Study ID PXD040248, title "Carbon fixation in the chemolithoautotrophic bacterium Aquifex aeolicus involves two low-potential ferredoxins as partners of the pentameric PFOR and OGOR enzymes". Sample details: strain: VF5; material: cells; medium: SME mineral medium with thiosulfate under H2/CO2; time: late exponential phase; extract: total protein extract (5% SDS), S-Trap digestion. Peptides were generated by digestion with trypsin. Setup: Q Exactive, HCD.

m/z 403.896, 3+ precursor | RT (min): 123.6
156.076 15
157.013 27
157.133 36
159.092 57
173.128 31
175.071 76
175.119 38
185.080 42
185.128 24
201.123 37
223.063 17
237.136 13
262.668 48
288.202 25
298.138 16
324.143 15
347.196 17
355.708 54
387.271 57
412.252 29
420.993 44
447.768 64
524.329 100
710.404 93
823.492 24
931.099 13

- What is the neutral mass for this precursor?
  M = (m/z − 1.00728) × 3 = 1208.666 Da.

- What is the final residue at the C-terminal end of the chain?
  Arginine, symbol R.

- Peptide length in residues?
  Number of residues: 10.

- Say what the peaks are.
  157.133 internal LA-CO, 159.092 immonium W, 173.128 internal SL-CO, 175.071 a2, 175.119 y1, 185.128 internal LA, 201.123 internal SL, 237.136 internal HV, 262.668 y4 2+, 288.202 y2, 298.138 b3-H2O, 324.143 internal WH, 347.196 y5-NH3 2+, 355.708 y5 2+, 387.271 y3, 412.252 y6 2+, 447.768 y7 2+, 524.329 y4, 710.404 y5, 823.492 y6

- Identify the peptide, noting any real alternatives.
  DSLALWHVLR [0.99]

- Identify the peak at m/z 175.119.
  m/z 175.119 represents y1, namely the last residue (R), charge 1+.

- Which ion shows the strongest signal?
  m/z 524.329 represents y4, namely the last 4 residues (HVLR), charge 1+.

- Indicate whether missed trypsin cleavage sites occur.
  No missed sites.

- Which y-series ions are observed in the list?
  y1, y2, y3, y4, y5, y6 and y7.